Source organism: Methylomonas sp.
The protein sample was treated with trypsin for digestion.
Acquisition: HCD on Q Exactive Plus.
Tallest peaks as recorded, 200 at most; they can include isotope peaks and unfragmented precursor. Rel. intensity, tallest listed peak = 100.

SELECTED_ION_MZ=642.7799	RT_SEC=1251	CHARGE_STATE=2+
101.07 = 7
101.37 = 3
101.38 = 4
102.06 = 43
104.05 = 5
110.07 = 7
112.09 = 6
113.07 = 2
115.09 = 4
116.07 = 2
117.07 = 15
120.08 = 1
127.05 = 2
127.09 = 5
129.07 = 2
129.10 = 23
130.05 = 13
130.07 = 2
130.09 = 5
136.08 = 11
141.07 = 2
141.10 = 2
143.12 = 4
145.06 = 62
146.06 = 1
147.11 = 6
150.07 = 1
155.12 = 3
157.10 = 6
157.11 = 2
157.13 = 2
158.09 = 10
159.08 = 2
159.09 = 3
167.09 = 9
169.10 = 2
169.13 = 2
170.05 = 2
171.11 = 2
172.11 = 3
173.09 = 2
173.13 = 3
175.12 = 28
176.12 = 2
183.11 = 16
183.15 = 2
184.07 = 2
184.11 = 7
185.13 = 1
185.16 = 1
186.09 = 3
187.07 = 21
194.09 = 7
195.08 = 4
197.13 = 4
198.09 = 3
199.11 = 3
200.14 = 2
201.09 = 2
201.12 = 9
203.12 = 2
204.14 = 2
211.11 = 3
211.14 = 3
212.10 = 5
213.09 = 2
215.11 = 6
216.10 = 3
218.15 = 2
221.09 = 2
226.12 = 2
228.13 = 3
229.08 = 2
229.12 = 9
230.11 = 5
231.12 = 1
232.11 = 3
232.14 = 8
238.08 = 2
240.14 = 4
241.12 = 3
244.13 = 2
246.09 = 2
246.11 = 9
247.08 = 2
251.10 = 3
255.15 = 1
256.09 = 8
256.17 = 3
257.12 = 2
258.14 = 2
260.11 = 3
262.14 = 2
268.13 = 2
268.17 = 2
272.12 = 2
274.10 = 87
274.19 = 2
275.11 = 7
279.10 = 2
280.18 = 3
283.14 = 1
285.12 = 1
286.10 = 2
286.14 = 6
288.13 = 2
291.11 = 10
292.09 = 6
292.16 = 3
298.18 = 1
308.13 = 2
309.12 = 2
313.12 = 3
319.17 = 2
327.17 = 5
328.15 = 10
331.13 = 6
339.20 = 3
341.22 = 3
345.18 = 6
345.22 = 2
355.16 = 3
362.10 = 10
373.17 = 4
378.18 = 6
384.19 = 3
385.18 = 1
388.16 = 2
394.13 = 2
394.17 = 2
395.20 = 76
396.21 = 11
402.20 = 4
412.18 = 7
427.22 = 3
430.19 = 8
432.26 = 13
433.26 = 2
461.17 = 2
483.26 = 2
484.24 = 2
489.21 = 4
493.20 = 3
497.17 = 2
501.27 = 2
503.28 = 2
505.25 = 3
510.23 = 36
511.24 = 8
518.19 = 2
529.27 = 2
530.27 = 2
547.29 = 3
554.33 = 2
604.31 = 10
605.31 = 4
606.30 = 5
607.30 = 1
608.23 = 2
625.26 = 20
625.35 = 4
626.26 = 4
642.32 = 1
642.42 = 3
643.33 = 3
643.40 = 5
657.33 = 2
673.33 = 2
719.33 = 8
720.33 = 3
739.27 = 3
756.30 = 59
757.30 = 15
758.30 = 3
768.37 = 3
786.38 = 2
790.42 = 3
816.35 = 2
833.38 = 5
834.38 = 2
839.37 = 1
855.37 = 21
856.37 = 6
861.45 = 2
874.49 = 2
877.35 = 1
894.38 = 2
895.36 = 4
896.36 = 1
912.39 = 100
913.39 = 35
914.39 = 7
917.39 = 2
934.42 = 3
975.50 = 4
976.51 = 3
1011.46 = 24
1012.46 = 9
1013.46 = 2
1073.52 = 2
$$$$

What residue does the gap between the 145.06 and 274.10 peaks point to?
The interval measures 129.04 and matches glutamate (E), residue mass 129.04.

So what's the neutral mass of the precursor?
The calculation (m/z − 1.00728) × 2 returns 1283.545 Da.

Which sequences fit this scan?
1) SGEVGVMDDYGR: 0.99

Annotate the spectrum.
175.12 = y1 +R; 232.14 = y2 +G; 395.20 = y3 +Y; 510.23 = y4 +D; 625.26 = y5 +D; 756.30 = y6 +M; 855.37 = y7 +V; 912.39 = y8 +G; 1011.46 = y9 +V; 145.06 = b2 +SG; 274.10 = b3 +E; 373.17 = b4 +V; 430.19 = b5 +G; 157.11 = y1-H2O; 158.09 = y1-NH3; 215.11 = y2-NH3; 378.18 = y3-NH3; 493.20 = y4-NH3; 608.23 = y5-NH3; 739.27 = y6-NH3; 894.38 = y8-H2O; 895.36 = y8-NH3; 127.05 = b2-H2O; 256.09 = b3-H2O; 355.16 = b4-H2O; 412.18 = b5-H2O; 117.07 = a2; 246.11 = a3; 345.18 = a4; 402.20 = a5; 129.10 = VG-CO internal; 157.10 = VG internal; 159.08 = GE-CO internal; 187.07 = GE internal; 201.12 = EV-CO internal; 203.12 = VM-CO internal; 211.11 = EV-H2O internal; 221.09 = YG internal; 229.12 = EV internal; 231.12 = VM internal; 247.08 = MD internal; 251.10 = DY-CO internal; 256.17 = VGV internal; 268.13 = GEV-H2O internal; 279.10 = DY internal; 286.14 = GEV internal; 362.10 = MDD internal; 394.13 = DDY internal; 102.06 = E immonium; 104.05 = M immonium; 112.09 = R-NH3 immonium; 136.08 = Y immonium; 146.06 = b2 isotope; 176.12 = y1 isotope; 275.11 = b3 isotope; 396.21 = y3 isotope; 511.24 = y4 isotope; 626.26 = y5 isotope; 757.30 = y6 isotope; 758.30 = y6 2nd isotope; 856.37 = y7 isotope; 896.36 = y8-NH3 isotope; 913.39 = y8 isotope; 914.39 = y8 2nd isotope; 1012.46 = y9 isotope; 1013.46 = y9 2nd isotope